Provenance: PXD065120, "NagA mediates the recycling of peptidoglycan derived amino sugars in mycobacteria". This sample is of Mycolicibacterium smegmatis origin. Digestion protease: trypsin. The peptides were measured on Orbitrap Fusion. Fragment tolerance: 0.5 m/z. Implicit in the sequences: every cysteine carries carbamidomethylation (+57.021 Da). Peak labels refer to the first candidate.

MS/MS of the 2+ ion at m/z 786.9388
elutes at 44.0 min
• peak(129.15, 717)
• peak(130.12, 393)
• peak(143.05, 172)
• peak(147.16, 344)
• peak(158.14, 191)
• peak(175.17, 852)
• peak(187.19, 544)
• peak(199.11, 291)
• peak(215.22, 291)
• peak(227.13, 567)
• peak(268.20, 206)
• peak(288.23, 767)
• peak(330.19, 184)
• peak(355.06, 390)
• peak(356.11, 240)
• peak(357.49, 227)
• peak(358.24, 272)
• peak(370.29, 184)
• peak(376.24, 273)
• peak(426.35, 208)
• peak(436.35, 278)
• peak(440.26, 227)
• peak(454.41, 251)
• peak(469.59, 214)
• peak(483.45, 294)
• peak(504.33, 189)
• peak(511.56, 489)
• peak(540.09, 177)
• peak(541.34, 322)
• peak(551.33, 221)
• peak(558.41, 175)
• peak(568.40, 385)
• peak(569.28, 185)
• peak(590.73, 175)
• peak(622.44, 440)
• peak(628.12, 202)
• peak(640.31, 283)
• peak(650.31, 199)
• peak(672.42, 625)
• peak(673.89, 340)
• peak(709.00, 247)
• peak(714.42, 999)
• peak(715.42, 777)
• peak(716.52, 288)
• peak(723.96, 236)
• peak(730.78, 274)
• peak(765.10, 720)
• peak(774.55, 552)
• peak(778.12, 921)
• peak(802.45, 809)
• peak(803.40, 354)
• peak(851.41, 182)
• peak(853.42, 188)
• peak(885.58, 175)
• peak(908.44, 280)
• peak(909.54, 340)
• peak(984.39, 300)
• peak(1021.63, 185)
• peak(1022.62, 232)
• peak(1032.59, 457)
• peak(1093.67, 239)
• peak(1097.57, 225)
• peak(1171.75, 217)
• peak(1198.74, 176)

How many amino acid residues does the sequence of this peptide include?
Residue count: 15.

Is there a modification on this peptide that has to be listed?
None.

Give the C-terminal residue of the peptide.
Arginine (R).

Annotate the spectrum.
y1 +R: 175.17
y8: 774.55
y10 +EE: 1032.59
b2 +IT: 215.22
b5 +GLR: 541.34
b11: 1097.57
b12 +T: 1198.74
y1-NH3: 158.14
y3-NH3: 358.24
a2: 187.19
precursor-H2O++: 778.12

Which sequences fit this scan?
ITGLREEGGALTLSR (99%)

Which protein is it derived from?
Oxppcycle protein OpcA (opcA, I7G8F6), residues 17 to 31.

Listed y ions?
y1, y8 and y10.

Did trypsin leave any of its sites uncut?
Cleavage was missed after R5, for a total of 1.

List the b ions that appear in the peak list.
b2, b5, b11 and b12.